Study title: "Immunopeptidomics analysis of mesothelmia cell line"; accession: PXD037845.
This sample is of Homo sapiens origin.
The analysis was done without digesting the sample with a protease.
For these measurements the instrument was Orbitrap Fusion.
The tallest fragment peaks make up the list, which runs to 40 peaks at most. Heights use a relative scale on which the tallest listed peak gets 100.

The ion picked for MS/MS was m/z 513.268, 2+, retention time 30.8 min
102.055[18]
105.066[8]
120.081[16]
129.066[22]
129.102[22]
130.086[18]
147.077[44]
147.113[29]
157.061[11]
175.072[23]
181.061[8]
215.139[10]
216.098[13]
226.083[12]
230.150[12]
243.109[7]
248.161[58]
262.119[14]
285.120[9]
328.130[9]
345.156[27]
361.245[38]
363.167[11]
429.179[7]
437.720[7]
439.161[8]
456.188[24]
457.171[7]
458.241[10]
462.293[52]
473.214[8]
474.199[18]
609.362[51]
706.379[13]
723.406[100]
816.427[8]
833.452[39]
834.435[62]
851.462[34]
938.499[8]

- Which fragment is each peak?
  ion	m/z
y1	147.113
y2	248.161
y3	361.245
y4	462.293
y5	609.362
y6	723.406
y7	851.462
y8	938.499
b2	175.072
y1-18	129.102
y1-17	130.086
y2-18	230.150
y6-17	706.379
y7-18	833.452
y7-17	834.435
b2-18	157.061
b3-18	285.120
a2	147.077
TL internal	215.139
SQ internal	216.098
QN internal	243.109
NF internal	262.119
NFT-18 internal	345.156
NFT internal	363.167
immonium F	120.081

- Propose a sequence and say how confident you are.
  SSQNFTLTK [secure, 99%]

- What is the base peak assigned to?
  Identity of m/z 723.406: y6 - the last 6 residues (NFTLTK), charge 1+.

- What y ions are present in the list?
  y1, y2, y3, y4, y5, y6, y7 and y8.

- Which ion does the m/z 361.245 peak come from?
  The ion y3 gives the peak at m/z 361.245; it corresponds to the last 3 residues (LTK), charge 1+.